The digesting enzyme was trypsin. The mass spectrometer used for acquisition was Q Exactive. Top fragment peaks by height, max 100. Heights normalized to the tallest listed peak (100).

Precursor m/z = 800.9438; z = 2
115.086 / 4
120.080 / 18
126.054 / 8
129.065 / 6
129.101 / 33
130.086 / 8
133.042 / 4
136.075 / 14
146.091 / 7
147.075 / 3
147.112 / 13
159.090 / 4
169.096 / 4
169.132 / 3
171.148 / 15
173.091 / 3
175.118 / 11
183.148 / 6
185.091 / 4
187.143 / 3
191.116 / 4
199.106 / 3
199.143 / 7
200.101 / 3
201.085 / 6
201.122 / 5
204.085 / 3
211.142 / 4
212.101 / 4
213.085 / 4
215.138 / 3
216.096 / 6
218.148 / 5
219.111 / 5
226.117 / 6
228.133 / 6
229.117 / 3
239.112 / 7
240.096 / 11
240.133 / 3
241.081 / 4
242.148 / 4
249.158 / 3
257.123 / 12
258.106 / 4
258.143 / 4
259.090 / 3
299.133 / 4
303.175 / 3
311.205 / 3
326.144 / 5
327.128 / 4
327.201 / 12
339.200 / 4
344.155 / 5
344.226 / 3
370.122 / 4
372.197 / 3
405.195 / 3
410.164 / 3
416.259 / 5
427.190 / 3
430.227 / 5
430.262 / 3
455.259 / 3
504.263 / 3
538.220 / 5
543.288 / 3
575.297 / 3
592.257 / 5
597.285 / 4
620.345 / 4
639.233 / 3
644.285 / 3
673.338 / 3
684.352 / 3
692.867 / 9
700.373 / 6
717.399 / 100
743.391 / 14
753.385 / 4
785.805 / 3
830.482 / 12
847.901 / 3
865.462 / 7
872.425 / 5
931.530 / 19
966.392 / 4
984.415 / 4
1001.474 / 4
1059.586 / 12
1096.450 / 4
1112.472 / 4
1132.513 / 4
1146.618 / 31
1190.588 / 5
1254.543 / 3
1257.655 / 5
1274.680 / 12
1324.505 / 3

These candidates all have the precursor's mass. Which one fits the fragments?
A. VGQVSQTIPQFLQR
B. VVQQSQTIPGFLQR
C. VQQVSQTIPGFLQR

Selected: B, VVQQSQTIPGFLQR. Matches among the b and y ions: 4 for A, 13 for B and 11 for C.

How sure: 99%
Peak labels:
175.118	y1
303.175	y2
416.259	y3
620.345	y5
717.399	y6
830.482	y7
931.530	y8
1059.586	y9
1146.618	y10
1274.680	y11
199.143	b2
327.201	b3
455.259	b4
700.373	y6-NH3
1257.655	y11-NH3
692.867	y12-H2O++
753.385	b7-H2O
171.148	a2
183.148	internal IP-CO
187.143	internal TI-CO
211.142	internal IP
215.138	internal TI
216.096	internal QS
228.133	internal VQ
242.148	internal LQ
257.123	internal QQ
326.144	internal QQS-H2O
344.155	internal QQS
430.227	internal SQTI
543.288	internal PGFLQ
120.080	F immonium